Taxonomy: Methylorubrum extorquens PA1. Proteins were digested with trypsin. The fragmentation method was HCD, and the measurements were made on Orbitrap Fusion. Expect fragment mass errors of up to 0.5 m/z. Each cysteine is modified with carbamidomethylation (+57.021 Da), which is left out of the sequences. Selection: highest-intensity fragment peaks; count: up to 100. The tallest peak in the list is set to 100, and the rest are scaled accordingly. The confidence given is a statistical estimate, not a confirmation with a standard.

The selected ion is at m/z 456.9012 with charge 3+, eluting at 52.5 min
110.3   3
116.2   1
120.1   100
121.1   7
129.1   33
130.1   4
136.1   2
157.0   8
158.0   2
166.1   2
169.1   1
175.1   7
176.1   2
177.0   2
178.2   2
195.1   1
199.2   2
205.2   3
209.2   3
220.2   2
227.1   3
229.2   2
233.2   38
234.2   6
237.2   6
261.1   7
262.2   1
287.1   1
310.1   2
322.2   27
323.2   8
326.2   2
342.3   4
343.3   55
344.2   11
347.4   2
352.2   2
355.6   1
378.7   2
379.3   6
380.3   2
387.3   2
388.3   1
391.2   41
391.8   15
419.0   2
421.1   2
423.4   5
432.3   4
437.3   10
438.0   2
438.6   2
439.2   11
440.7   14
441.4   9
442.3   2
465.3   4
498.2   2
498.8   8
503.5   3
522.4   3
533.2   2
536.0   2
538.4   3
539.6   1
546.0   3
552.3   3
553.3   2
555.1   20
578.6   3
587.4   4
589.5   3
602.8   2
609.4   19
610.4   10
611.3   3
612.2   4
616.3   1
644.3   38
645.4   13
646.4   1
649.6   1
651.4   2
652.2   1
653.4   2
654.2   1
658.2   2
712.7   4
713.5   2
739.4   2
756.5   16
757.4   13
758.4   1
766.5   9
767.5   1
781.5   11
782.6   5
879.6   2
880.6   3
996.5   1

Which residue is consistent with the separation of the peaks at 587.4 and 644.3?
The gap amounts to 56.9; the matching residue is glycine (G) at residue mass 57.0.

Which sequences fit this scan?
FLLDVHGEDPAR
Est. probability: 99%

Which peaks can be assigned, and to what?
  120.1 imm F
  175.1 y1
  233.2 a2
  261.1 b2
  343.3 y3
  391.2 y7²⁺
  440.7 y8²⁺
  555.1 y10²⁺
  587.4 y5
  644.3 y6
  645.4 y6 M+1
  781.5 y7
  880.6 y8

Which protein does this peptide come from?
Squalene synthase HpnC (hpnC, A0AAX3WNG9), residues 135 to 146; it is shared, with other genes numbering 2.

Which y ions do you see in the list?
y1, y3, y5, y6, y7, y8 and y10.

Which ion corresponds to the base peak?
m/z 120.1 is labelled imm F, which refers to the immonium ion of phenylalanine.